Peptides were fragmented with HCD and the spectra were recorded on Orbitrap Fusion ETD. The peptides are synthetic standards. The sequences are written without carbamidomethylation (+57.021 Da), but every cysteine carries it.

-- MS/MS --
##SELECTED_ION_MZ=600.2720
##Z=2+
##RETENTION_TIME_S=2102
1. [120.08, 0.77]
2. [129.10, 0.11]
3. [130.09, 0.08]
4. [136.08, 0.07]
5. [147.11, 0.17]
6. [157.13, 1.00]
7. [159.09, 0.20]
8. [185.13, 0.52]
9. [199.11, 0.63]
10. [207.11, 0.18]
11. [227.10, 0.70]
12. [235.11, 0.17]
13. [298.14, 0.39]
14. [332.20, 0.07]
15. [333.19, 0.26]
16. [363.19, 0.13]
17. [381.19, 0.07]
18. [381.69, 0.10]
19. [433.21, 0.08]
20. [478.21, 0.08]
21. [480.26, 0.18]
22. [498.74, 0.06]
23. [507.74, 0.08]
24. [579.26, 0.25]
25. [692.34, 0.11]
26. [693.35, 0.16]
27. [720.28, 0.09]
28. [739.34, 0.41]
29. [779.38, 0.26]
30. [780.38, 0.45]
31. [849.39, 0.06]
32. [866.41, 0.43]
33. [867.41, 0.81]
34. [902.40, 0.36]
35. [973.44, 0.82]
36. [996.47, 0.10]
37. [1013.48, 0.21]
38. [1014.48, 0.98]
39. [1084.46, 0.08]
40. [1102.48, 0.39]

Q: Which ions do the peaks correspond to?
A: y1+ (147.11); y2+ (333.19); y3+ (480.26); y6+ (739.34); y7+ (902.40); y8+ (973.44); y9+ (1102.48); b2+ (227.10); b3+ (298.14); b7+ (720.28); y1-H2O+ (129.10); y1-NH3+ (130.09); a2+ (199.11); internal AY-CO (207.11); internal AY (235.11); immonium F (120.08); immonium Y (136.08); immonium W (159.09)

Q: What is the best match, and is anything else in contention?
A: PEAYGSDFWK (almost certain)

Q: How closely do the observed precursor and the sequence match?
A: Referenced to the computed m/z of 600.2720, the error is 0.0 ppm.